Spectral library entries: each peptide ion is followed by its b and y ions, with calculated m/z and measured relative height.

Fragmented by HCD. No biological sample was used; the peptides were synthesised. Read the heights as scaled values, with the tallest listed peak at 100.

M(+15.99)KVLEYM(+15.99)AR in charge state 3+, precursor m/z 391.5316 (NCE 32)
175.119 | 54 <y1>
197.099 | 3 <y3(2+)>
246.156 | 100 <y2>
276.138 | 33 <b2>
278.631 | 10 <y4(2+)>
309.170 | 2 <b5(2+)>
375.206 | 58 <b3>
393.191 | 83 <y3>
488.290 | 20 <b4>
556.255 | 46 <y4>
617.333 | 13 <b5>
685.297 | 11 <y5>
780.396 | 5 <b6>
798.381 | 4 <y6>

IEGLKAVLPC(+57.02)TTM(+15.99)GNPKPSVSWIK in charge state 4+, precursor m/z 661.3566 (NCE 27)
147.113 | 5 <y1>
243.134 | 22 <b2>
260.197 | 2 <y2>
300.155 | 4 <b3>
356.224 | 4 <b7(2+)>
408.734 | 2 <y7(2+)>
412.766 | 7 <b8(2+)>
413.239 | 2 <b4>
446.276 | 1 <y3>
461.292 | 3 <b9(2+)>
487.590 | 1 <y13(3+)>
533.308 | 2 <y4>
541.334 | 1 <b5>
578.330 | 1 <y10(2+)>
606.967 | 100 <y16(3+)>
612.372 | 4 <b6>
644.662 | 5 <y17(3+)>
680.358 | 5 <y12(2+)>
711.440 | 34 <b7>
730.882 | 13 <y13(2+)>
744.062 | 4 <y20(3+)>
781.406 | 25 <y14(2+)>
800.764 | 23 <y22(3+)>
816.461 | 15 <y7>
824.524 | 44 <b8>
843.778 | 15 <y23(3+)>
861.421 | 16 <y15(2+)>
909.948 | 61 <y16(2+)>
966.490 | 4 <y17(2+)>
1041.609 | 3 <y9>
1051.542 | 2 <y19(2+)>

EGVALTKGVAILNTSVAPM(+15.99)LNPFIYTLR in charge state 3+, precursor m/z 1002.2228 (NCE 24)
175.119 | 2 <y1>
187.071 | 1 <b2>
286.140 | 2 <b3>
288.203 | 2 <y2>
357.177 | 2 <b4>
389.251 | 7 <y3>
455.263 | 1 <y7(2+)>
463.769 | 1 <b10(2+)>
470.261 | 4 <b5>
512.285 | 1 <y8(2+)>
520.311 | 3 <b11(2+)>
552.314 | 14 <y4>
571.309 | 3 <b6>
576.853 | 3 <b12(2+)>
633.874 | 7 <b13(2+)>
642.344 | 1 <y10(2+)>
665.398 | 3 <y5>
684.398 | 18 <b14(2+)>
690.871 | 100 <y11(2+)>
699.404 | 3 <b7>
726.389 | 35 <y12(2+)>
727.914 | 8 <b15(2+)>
756.425 | 4 <b8>
775.924 | 2 <y13(2+)>
777.448 | 4 <b16(2+)>
812.466 | 1 <y6>
812.967 | 13 <b17(2+)>
819.440 | 2 <y14(2+)>
855.493 | 6 <b9>
861.493 | 1 <b18(2+)>
869.963 | 1 <y15(2+)>
909.519 | 18 <y7>
926.531 | 6 <b10>
926.985 | 1 <y16(2+)>
935.011 | 1 <b19(2+)>
983.527 | 2 <y17(2+)>
991.553 | 1 <b20(2+)>
1023.562 | 10 <y8>
1039.615 | 10 <b11>
1040.069 | 1 <y18(2+)>
1048.575 | 2 <b21(2+)>
1136.646 | 4 <y9>
1152.699 | 6 <b12>
1170.635 | 1 <b23(2+)>
1227.177 | 1 <b24(2+)>
1266.742 | 2 <b13>
1283.682 | 2 <y10>
1367.789 | 2 <b14>
1380.734 | 58 <y11>
1451.771 | 17 <y12>
1454.821 | 2 <b15>
1550.840 | 2 <y13>
1553.890 | 5 <b16>
1624.927 | 14 <b17>
1637.872 | 1 <y14>

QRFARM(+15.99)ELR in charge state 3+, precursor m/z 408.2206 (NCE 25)
175.119 | 31 <y1>
285.167 | 7 <b2>
288.203 | 98 <y2>
330.190 | 22 <b5(2+)>
360.695 | 5 <y5(2+)>
396.213 | 16 <y6(2+)>
417.246 | 19 <y3>
468.229 | 100 <b7(2+)>
469.747 | 30 <y7(2+)>
503.272 | 5 <b4>
524.771 | 38 <b8(2+)>
564.281 | 10 <y4>

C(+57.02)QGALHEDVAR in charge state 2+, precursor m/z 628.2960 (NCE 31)
175.119 | 16 <y1>
246.156 | 7 <y2>
289.096 | 29 <b2>
345.224 | 27 <y3>
346.118 | 31 <b3>
363.680 | 13 <y6(2+)>
417.155 | 22 <b4>
420.222 | 5 <y7(2+)>
455.741 | 2 <y8(2+)>
460.251 | 15 <y4>
484.251 | 20 <y9(2+)>
530.239 | 5 <b5>
548.281 | 6 <y10(2+)>
589.294 | 34 <y5>
667.298 | 6 <b6>
726.353 | 74 <y6>
796.341 | 1 <b7>
839.437 | 46 <y7>
910.474 | 18 <y8>
967.496 | 100 <y9>
1010.436 | 4 <b9>
1081.473 | 4 <b10>
1095.554 | 4 <y10>

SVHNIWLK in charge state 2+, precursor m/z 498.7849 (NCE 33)
147.113 | 36 <y1>
187.108 | 10 <b2>
260.197 | 15 <y2>
324.167 | 13 <b3>
369.190 | 4 <b6(2+)>
405.735 | 100 <y6(2+)>
438.210 | 13 <b4>
446.276 | 9 <y3>
455.269 | 8 <y7(2+)>
551.294 | 22 <b5>
559.360 | 5 <y4>
673.403 | 19 <y5>
737.373 | 9 <b6>
810.462 | 22 <y6>
850.457 | 4 <b7>

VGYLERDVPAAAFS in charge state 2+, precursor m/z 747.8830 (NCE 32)
106.050 | 1 <y1>
157.097 | 3 <b2>
253.118 | 74 <y2>
320.160 | 7 <b3>
324.155 | 3 <y3>
395.193 | 2 <y4>
417.211 | 3 <b7(2+)>
433.245 | 1 <b4>
466.745 | 15 <b8(2+)>
467.243 | 5 <y9(2+)>
515.272 | 22 <b9(2+)>
550.790 | 47 <b10(2+)>
562.287 | 1 <b5>
563.282 | 18 <y6>
586.309 | 30 <b11(2+)>
588.306 | 1 <y11(2+)>
621.828 | 8 <b12(2+)>
718.388 | 3 <b6>
833.415 | 47 <b7>
932.484 | 77 <b8>
933.479 | 21 <y9>
1029.536 | 2 <b9>
1062.521 | 5 <y10>
1100.573 | 28 <b10>
1171.611 | 47 <b11>
1175.605 | 3 <y11>
1242.648 | 100 <b12>
1395.690 | 2 <y13>

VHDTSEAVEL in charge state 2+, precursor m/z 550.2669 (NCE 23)
132.102 | 20 <y1>
237.135 | 1 <b2>
261.145 | 27 <y2>
352.162 | 1 <b3>
360.213 | 3 <y3>
370.664 | 15 <b7(2+)>
420.198 | 22 <b8(2+)>
484.720 | 21 <b9(2+)>
540.241 | 2 <b5>
669.284 | 9 <b6>
740.321 | 64 <b7>
839.389 | 100 <b8>
968.432 | 43 <b9>

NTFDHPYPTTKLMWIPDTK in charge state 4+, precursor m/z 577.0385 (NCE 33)
147.113 | 18 <y1>
216.098 | 14 <b2>
230.624 | 10 <y4(2+)>
248.160 | 85 <y2>
363.187 | 3 <y3>
460.240 | 100 <y4>
477.595 | 1 <y12(3+)>
564.301 | 2 <y14(3+)>
573.324 | 13 <y5>
615.252 | 3 <b5>
616.839 | 2 <y10(2+)>
648.322 | 2 <b16(3+)>
648.329 | 2 <y16(3+)>
697.352 | 3 <y17(3+)>
708.351 | 5 <b12(2+)>
715.889 | 23 <y12(2+)>
759.404 | 19 <y6>
797.421 | 7 <y13(2+)>
845.947 | 6 <y14(2+)>
890.444 | 19 <y7>
1003.528 | 11 <y8>
1131.623 | 2 <y9>
1232.671 | 2 <y10>

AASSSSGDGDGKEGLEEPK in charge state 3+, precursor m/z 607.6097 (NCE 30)
143.081 | 40 <b2>
147.113 | 4 <y1>
230.114 | 12 <b3>
244.166 | 45 <y2>
317.146 | 1 <b4>
373.208 | 5 <y3>
404.178 | 2 <b5>
493.761 | 9 <y9(2+)>
502.251 | 4 <y4>
551.275 | 2 <y10(2+)>
579.786 | 11 <y11(2+)>
637.299 | 6 <y12(2+)>
665.810 | 23 <y13(2+)>
672.356 | 9 <y6>
709.326 | 39 <y14(2+)>
752.842 | 64 <y15(2+)>
796.358 | 41 <y16(2+)>
801.399 | 11 <y7>
839.874 | 100 <y17(2+)>
875.392 | 12 <y18(2+)>
986.515 | 8 <y9>
1158.564 | 5 <y11>